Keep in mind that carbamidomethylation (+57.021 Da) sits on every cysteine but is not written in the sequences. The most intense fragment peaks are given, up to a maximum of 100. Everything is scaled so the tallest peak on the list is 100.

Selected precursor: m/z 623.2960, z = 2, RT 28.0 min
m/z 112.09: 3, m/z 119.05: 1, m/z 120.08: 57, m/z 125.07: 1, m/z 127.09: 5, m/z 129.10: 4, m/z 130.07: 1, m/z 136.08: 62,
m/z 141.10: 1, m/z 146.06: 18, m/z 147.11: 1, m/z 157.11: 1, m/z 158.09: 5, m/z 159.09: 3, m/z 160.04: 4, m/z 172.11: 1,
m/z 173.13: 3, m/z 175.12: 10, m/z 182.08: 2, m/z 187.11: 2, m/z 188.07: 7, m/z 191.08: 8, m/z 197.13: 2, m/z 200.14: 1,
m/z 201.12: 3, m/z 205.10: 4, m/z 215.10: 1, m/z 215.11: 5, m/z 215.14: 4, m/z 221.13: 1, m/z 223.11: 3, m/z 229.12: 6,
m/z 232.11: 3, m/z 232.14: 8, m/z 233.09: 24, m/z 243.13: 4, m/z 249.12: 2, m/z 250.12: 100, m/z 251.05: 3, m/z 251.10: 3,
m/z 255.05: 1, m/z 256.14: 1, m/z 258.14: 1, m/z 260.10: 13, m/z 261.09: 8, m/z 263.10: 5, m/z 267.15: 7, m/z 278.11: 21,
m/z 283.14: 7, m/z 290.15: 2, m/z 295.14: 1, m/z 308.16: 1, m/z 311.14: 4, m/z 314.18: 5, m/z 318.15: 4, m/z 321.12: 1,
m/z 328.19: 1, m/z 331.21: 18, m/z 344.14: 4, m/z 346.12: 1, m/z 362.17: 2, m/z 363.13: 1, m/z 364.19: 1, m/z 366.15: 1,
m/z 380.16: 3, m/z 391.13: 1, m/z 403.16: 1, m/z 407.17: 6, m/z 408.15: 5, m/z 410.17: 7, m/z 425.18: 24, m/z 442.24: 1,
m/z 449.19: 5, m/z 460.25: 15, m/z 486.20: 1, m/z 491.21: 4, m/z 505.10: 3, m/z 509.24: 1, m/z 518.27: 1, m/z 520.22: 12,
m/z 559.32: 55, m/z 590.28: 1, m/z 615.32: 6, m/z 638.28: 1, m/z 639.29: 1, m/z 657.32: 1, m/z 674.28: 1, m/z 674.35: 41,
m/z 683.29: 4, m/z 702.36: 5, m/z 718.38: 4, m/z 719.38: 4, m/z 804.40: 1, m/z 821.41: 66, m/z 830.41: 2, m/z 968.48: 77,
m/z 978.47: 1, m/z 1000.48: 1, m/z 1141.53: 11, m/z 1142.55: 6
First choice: NYFFDVEVGR
Est. probability: 99%
Mods: none
Formula: C58H80N14O17
Precursor error: -4.1 ppm
Bond coverage: 8 of 9
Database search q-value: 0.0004
Measured neutral mass: 1244.577 Da
Specificity: one end was not made by the enzyme
Order not fixed by the main ion series: N1-Y2
Peak labels: 112.09 immonium R-NH3 | 120.08 immonium F | 136.08 immonium Y | 157.11 y(1)-H2O | 158.09 y(1)-NH3 | 175.12 y(1) | 187.11 internal DV-CO | 201.12 internal VE-CO | 215.10 internal DV | 215.11 y(2)-NH3 | 229.12 internal VE | 232.14 y(2) | 250.12 a(2) | 260.10 b(2)-H2O | 261.09 b(2)-NH3 | 263.10 internal FD | 267.15 internal FF-CO | 278.11 b(2) | 283.14 internal YF-CO | 295.14 internal FF | 311.14 internal YF | 314.18 y(3)-NH3 | 328.19 internal VEV | 331.21 y(3) | 344.14 internal DVE | 362.17 internal FDV | 407.17 b(3)-H2O | 408.15 b(3)-NH3 | 410.17 internal FFD | 425.18 b(3) | 442.24 y(4)-H2O | 460.25 y(4) | 491.21 internal FDVE | 509.24 internal FFDV | 559.32 y(5) | 657.32 y(6)-NH3 | 674.35 y(6) | 821.41 y(7) | 968.48 y(8)

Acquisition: Species of origin: Homo sapiens. Recorded for this sample: material: sputum. Enzymatic digestion was performed using trypsin. MS/MS acquired on Q Exactive HF.